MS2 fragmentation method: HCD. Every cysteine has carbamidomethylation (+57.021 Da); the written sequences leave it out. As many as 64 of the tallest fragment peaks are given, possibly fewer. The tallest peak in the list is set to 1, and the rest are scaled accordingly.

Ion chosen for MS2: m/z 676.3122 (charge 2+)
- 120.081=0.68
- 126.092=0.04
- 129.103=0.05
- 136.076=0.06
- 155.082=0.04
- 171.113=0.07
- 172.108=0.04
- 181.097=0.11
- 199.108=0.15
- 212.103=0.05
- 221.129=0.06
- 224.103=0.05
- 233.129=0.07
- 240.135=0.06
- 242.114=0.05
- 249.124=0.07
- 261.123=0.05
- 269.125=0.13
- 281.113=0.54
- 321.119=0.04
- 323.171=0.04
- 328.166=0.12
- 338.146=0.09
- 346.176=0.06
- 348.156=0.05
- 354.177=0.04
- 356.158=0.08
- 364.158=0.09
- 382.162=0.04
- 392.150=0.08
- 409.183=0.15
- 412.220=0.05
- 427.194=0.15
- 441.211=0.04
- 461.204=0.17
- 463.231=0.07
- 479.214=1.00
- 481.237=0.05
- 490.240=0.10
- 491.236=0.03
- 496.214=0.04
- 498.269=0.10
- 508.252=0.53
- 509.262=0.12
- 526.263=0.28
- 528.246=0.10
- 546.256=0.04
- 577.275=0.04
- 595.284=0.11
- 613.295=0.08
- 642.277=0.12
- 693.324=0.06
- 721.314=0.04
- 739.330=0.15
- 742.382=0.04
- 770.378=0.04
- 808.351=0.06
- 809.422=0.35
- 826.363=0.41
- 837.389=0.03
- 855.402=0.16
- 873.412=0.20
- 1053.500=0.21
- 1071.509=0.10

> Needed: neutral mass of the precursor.
Multiplying (m/z − 1.00728) by 2 gives a neutral mass of 1350.610 Da.

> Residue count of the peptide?
14 residues in total.

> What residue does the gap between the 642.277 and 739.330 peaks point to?
A residue mass of 97.053, that of proline (P), matches the observed gap of 97.053.

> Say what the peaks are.
y4 at 479.214; imm F at 120.081; y2 at 281.113; b7-H2O at 508.252; y7 at 826.363; b7 at 526.263; b12-H2O at 1053.500; b10 at 873.412; y4-H2O at 461.204; b10-H2O at 855.402; internal PT at 199.108; b6-H2O at 409.183; y6 at 739.330; b6 at 427.194; b4 at 269.125; internal PTF-H2O at 328.166; y5 at 642.277; internal PT-H2O at 181.097; b8-H2O at 595.284; a7 at 498.269; b12 at 1071.509; b5-H2O at 338.146; b8 at 613.295; b5 at 356.158; internal AV at 171.113; internal TF at 249.124; internal PY-CO at 233.129; internal PTF at 346.176; internal TF-CO at 221.129; y7-H2O at 808.351; imm Y at 136.076; internal PY at 261.123; internal PGS-H2O at 224.103; internal PGSAV at 412.220; internal PGS at 242.114; b3 at 212.103; internal SPY at 348.156; y6-H2O at 721.314; y3 at 382.162; internal GP at 155.082

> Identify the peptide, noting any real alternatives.
GGPGSAVSPYPTFN(+0.98) (high, 99%)